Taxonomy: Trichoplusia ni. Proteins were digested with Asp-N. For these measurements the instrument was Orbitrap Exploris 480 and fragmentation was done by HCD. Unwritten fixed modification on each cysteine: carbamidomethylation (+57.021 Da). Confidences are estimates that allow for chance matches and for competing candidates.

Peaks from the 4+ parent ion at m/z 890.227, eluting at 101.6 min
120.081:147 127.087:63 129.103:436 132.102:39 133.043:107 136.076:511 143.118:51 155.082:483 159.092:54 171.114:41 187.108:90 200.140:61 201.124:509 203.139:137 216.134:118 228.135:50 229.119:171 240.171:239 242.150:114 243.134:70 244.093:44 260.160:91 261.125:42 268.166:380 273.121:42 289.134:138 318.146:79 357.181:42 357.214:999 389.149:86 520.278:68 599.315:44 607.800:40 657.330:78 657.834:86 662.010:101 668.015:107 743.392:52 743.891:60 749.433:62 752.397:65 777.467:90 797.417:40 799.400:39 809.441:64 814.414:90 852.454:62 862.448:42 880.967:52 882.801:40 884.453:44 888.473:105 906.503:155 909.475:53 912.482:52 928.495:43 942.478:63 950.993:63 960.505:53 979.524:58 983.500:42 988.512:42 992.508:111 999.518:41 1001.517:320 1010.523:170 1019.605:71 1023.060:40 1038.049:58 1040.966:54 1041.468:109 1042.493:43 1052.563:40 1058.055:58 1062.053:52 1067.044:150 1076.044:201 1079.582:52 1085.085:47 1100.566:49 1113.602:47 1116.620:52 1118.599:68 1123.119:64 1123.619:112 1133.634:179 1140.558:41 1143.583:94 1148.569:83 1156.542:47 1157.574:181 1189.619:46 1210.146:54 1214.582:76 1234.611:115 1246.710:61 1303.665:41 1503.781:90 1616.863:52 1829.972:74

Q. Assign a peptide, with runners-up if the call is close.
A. DICKPTVQTGNVSISKPETQQLNLETRLFQL 90%

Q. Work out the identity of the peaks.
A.
120.081  F immonium
132.102  y1
133.043  C(cam) immonium
201.124  a2
229.119  b2
242.150  y2-H2O
243.134  y2-NH3
260.160  y2
273.121  TGN internal
389.149  b3
607.800  b11^2
657.330  b12^2
657.834  b12^2+i
743.392  y12-NH3^2
743.891  y12-NH3^2+i
777.467  y6
814.414  b7
906.503  y7
942.478  b8
979.524  y16^2
1019.605  y8
1023.060  y17^2
1079.582  y18^2
1116.620  y9-NH3
1123.119  y19^2
1123.619  y19^2+i
1133.634  y9
1214.582  b11
1246.710  y10
1829.972  y15

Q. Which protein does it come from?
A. Eukaryotic translation initiation factor 3 subunit A (LOC113502878, A0A7E5WI27), residues 209 to 239.

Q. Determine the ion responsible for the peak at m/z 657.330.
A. The ion b12^2 gives the peak at m/z 657.330; it corresponds to the first 12 residues (DICKPTVQTGNV), charge 2+.

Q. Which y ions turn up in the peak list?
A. y1, y2, y6, y7, y8, y9, y10, y15, y16, y17, y18 and y19.